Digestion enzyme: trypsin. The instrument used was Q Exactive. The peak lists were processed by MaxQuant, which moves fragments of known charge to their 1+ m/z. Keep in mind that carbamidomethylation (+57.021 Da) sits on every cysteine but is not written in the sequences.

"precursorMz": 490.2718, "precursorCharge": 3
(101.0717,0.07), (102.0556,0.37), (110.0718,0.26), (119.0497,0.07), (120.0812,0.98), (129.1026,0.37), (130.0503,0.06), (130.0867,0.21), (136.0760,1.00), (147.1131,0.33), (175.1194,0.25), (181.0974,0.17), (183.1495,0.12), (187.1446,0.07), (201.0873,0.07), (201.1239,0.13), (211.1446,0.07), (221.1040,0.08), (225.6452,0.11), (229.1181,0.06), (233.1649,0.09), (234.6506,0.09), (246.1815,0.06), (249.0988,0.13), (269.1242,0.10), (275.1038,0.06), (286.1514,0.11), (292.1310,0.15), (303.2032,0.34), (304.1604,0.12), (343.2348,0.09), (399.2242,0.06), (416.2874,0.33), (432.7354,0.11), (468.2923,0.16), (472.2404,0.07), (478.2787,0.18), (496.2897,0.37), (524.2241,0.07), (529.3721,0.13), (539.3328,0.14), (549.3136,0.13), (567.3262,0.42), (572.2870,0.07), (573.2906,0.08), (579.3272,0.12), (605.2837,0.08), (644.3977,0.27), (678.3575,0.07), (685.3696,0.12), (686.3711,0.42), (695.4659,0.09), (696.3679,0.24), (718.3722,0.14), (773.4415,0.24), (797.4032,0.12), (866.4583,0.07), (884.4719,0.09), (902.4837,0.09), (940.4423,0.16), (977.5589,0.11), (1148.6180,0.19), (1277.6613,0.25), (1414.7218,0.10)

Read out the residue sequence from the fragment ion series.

The neutral mass is 1467.794 Da for the 3+ precursor at m/z 490.2718.

Reading the y ions from the C-terminus, with water plus a proton (19.018) as the start:
y1 147.1131: +128.0953 = K
y2 246.1815: +99.0684 = V
y3 303.2032: +57.0217 = G
y4 416.2874: +113.0842 = L/I
y5 529.3721: +113.0847 = L/I
y6 644.3977: +115.0256 = D
y7 773.4415: +129.0438 = E
y8 902.4837: +129.0422 = E
Mass difference, last y ion to MH+: 566.32 = a gap that this step does not resolve

From a start of one proton (1.007), the b ions read from the N-terminal end:
b2 286.1514: +285.1441 = maybe E + R, or V + W; order not shown
b4 496.2897: +210.1383 = maybe L/I + P; order not shown
b5 567.3262: +71.0365 = A
b6 696.3679: +129.0417 = E
b8 940.4423: +244.0744 = maybe D + E, or M(+15.99) + P; order not shown

The steps fix {285.1441}{210.1383}AEEDLLGVK, where a mass stands for residues that they leave open. L is written for L/I.

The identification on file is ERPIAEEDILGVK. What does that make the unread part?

Gap 285.1441 -> ER (285.144)
Gap 210.1383 -> PI (210.137)
Whole peptide: calculated 1467.793 Da, measured 1467.794.

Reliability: near certain, 99%
Annotation: 147.1131 is y1, 246.1815 is y2, 303.2032 is y3, 416.2874 is y4, 529.3721 is y5, 644.3977 is y6, 773.4415 is y7, 902.4837 is y8, 286.1514 is b2, 496.2897 is b4, 567.3262 is b5, 696.3679 is b6, 940.4423 is b8, 129.1026 is y1-H2O, 130.0867 is y1-NH3, 884.4719 is y8-H2O, 269.1242 is b2-NH3, 478.2787 is b4-H2O, 549.3136 is b5-H2O, 678.3575 is b6-H2O, 102.0556 is a1, 468.2923 is a4, 539.3328 is a5, 399.2242 is internal-DILG